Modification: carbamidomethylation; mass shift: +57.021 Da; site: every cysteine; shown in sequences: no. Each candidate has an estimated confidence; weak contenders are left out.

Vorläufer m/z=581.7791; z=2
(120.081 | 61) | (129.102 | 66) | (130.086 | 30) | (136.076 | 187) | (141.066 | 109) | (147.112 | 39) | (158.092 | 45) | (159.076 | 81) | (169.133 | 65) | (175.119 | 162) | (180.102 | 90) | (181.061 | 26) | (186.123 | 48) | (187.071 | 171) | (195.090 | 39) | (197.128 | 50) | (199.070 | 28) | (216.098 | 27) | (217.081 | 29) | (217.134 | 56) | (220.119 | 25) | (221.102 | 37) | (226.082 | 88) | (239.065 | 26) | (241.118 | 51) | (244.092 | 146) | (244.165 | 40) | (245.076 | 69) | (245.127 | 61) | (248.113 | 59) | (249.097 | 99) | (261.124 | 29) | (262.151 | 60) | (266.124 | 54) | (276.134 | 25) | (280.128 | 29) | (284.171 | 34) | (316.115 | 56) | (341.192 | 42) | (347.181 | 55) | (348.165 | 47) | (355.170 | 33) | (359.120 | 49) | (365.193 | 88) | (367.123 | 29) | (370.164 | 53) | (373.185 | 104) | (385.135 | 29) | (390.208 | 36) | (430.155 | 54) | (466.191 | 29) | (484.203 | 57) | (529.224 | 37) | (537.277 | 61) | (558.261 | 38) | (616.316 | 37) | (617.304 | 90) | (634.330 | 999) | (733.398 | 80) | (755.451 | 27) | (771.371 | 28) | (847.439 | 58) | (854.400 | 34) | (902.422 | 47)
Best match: ADENVPFQSR - secure
PTMs: none; Chemical formula: C49H75N15O18; Calculated mass: 1161.5415 Da; Error: +1.9 ppm; Matched intensity: 60%; Protein match: Outer membrane protein assembly factor BamC (nlpB, B4EY77); Taxon: Proteus mirabilis; Observed mass: 1161.544 Da
Marked peaks: 634.330 -> y(5) | 187.071 -> b(2) | 175.119 -> y(1) | 244.092 -> int. EN | 373.185 -> y(3)-NH3 | 617.304 -> y(5)-NH3 | 226.082 -> int. EN-H2O | 159.076 -> a(2) | 733.398 -> y(6) | 245.076 -> int. DE | 169.133 -> int. VP-CO | 537.277 -> y(4) | 120.081 -> imm. F | 245.127 -> y(2)-NH3 | 262.151 -> y(2) | 847.439 -> y(7) | 316.115 -> b(3) | 430.155 -> b(4) | 197.128 -> int. VP | 359.120 -> int. DEN | 158.092 -> y(1)-NH3 | 529.224 -> b(5) | 616.316 -> y(5)-H2O | 390.208 -> y(3) | 217.081 -> int. DE-CO | 216.098 -> int. QS | 276.134 -> int. FQ

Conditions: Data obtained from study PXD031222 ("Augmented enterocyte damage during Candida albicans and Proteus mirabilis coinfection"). The study covers Candida albicans and Proteus mirabilis HI4320. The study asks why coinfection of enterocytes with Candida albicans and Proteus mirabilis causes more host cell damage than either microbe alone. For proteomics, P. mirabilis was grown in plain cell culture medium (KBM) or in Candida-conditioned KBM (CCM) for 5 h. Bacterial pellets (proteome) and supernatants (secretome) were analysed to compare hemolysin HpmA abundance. The sample: strain: HI4320; medium: KBM cell culture medium; treatment: none (unconditioned medium); time: 5 h. Proteolytic enzyme: trypsin. The mass spectrometer used for acquisition was Q Exactive HF.